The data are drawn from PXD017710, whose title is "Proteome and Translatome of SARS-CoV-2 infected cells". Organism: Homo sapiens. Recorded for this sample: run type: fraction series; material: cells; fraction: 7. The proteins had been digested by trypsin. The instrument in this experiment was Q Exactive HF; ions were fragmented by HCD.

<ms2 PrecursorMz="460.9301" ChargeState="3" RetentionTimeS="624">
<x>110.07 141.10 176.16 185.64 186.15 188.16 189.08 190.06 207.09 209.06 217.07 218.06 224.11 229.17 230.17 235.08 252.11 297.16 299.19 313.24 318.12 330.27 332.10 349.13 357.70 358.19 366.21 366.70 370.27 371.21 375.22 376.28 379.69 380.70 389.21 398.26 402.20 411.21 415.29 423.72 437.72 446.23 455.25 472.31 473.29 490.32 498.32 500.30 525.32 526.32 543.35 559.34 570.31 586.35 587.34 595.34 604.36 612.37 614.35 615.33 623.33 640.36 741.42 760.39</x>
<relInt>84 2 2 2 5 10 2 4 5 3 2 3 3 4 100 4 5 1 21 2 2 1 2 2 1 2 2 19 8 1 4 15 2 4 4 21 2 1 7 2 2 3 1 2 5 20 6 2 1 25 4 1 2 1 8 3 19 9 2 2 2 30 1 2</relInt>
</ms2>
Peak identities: 376.28: y1 +K[+229.1629]; 490.32: y2 +N; 604.36: y3 +N; 741.42: y4 +H; 371.21: y4^2; 299.19: b1 +[+229.1629]-S[-18.0106]; 398.26: b2 +V; 526.32: b3 +Q; 640.36: b4 +N; 389.21: b5^2 +H; 446.23: b6^2 +N; 472.31: y2-H2O; 473.29: y2-NH3; 586.35: y3-H2O; 587.34: y3-NH3; 623.33: b4-NH3; 760.39: b5-NH3; 380.70: b5-NH3^2; 437.72: b6-NH3^2; 370.27: a2; 498.32: a3; 612.37: a4; 455.25: p-NH3^3; 224.11: int NH-CO; 252.11: int NH; 110.07: imm H; 230.17: cleaved tag
Assignment: [+229.1629]-S[-18.0106]VQNHNNK[+229.1629] - highly likely, 90%
Modified residues: a TMT 6/10/11-plex tag on the N-terminus, dehydration on S1 and a TMT 6/10/11-plex tag on K8
Formula: C53[13C]8H99N17[15N]2O17
Calculated monoisotopic mass: 1379.7675 Da
Intensity explained: 77%
Bond coverage: 7 of 7
Taxon: Homo sapiens
Neutral mass: 1379.768 Da
Order not shown by the fragments: none